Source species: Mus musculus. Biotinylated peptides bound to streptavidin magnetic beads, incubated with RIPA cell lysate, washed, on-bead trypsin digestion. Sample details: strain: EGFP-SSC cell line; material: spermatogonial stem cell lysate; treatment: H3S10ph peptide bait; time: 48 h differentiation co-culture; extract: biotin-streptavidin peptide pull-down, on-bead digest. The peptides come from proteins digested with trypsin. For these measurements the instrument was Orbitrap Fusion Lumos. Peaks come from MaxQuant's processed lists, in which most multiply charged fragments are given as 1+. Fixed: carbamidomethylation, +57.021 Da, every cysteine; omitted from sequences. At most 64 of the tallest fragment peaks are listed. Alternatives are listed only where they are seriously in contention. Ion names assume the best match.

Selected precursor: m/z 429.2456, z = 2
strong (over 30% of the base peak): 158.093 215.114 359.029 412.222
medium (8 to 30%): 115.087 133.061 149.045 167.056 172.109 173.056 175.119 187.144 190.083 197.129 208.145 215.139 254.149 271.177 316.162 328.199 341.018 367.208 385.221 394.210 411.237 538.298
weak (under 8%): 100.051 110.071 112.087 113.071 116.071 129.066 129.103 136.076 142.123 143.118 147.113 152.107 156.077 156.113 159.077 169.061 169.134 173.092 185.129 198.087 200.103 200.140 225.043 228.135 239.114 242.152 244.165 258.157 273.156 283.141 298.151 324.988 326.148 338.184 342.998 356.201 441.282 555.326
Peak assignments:
133.061 → y1
190.083 → y2
200.140 → b2
328.199 → b3
441.282 → b4
555.326 → b5
173.056 → y2-NH3
538.298 → b5-NH3
Plausible peptides: {"KAQLNIGN": "leaning"}